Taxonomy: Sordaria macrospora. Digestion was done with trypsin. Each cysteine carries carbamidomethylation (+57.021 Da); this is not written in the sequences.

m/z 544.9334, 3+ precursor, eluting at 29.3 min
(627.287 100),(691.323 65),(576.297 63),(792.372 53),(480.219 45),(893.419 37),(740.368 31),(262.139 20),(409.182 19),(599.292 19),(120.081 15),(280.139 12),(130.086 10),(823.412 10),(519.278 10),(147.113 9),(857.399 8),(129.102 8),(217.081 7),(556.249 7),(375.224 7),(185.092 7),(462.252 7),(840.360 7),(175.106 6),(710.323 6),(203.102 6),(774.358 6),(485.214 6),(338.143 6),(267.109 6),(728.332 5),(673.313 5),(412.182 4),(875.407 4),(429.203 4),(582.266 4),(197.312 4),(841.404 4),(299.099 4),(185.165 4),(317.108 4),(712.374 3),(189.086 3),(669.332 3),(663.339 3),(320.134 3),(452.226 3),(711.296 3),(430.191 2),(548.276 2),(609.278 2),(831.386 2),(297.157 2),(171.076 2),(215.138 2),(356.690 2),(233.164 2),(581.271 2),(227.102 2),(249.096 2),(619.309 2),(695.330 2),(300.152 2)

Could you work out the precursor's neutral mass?
1631.778 Da, from (m/z − 1.00728) × 3.

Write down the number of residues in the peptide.
Length: 16 residues.

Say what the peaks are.
- y1, 147.113
- y2, 262.139
- y3, 375.224
- y4, 462.252
- y5, 519.278
- y6, 576.297
- y7, 691.323
- y8, 792.372
- y9, 893.419
- b3, 280.139
- b4, 409.182
- b5, 480.219
- b6, 627.287
- b7, 740.368
- y1-H2O, 129.102
- y1-NH3, 130.086
- y7-H2O, 673.313
- y8-H2O, 774.358
- y9-H2O, 875.407
- b6-H2O, 609.278
- b8-H2O, 823.412
- a5, 452.226
- a6, 599.292
- a7, 712.374
- TT-CO internal, 175.106
- TT-H2O internal, 185.092
- TD-CO internal, 189.086
- TT internal, 203.102
- IT internal, 215.138
- TD internal, 217.081
- HE-H2O internal, 249.096
- HE internal, 267.109
- DGGS internal, 317.108
- AHE-H2O internal, 320.134
- AHE internal, 338.143
- HEAF internal, 485.214
- imm. F, 120.081

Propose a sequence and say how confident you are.
AAHEAFITTDGGSLDK 0.99

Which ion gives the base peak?
The peak at m/z 627.287 belongs to b6, i.e. the first 6 residues (AAHEAF), charge 1+.

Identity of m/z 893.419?
Ion: y9. m/z: 893.419. Corresponds to the last 9 residues (TTDGGSLDK), charge 1+.

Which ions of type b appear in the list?
b3, b4, b5, b6 and b7.

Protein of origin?
ubiquitinyl hydrolase 1 (SMACR_01285, A0A8S8ZWC0), residues 398 to 413.